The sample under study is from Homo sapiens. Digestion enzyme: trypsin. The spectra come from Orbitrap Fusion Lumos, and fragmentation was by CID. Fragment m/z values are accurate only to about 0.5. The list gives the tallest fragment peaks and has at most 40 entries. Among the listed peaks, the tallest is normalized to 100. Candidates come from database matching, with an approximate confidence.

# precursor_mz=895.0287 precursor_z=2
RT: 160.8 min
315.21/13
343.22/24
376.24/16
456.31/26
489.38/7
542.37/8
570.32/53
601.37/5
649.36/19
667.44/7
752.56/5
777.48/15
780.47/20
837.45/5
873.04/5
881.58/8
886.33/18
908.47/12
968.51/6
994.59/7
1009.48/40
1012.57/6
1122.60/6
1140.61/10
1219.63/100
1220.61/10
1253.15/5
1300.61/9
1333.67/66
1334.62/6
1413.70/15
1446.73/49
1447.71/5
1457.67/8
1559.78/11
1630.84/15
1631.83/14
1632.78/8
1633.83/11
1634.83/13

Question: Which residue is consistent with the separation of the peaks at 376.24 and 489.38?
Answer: The gap amounts to 113.14; the matching residue is leucine or isoleucine (L/I) at residue mass 113.08.

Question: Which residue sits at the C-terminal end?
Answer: Residue: lysine (K).

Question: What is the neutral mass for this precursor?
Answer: Result 1788.043 Da; calc: (m/z − 1.00728) × 2.

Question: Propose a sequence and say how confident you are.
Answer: [+229.1629]-IINPITMQC[+57.0215]IK[+229.1629]
Est. probability: 0.99

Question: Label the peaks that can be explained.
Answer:
376.24 → y1
489.38 → y2
777.48 → y4
908.47 → y5
1009.48 → y6
1219.63 → y8
1333.67 → y9
1446.73 → y10
343.22 → b1
456.31 → b2
570.32 → b3
667.44 → b4
780.47 → b5
881.58 → b6
1012.57 → b7
1140.61 → b8
1300.61 → b9
1413.70 → b10
601.37 → y8-H2O++
994.59 → b7-H2O
315.21 → a1
542.37 → a3
752.56 → a5
649.36 → y3 or b4-H2O
1220.61 → y8 isotope
1334.62 → y9 isotope
1447.71 → y10 isotope

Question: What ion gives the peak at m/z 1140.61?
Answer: m/z 1140.61 is labelled b8, which refers to the first 8 residues (IINPITMQ), charge 1+.

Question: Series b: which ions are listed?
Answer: b1, b2, b3, b4, b5, b6, b7, b8, b9 and b10.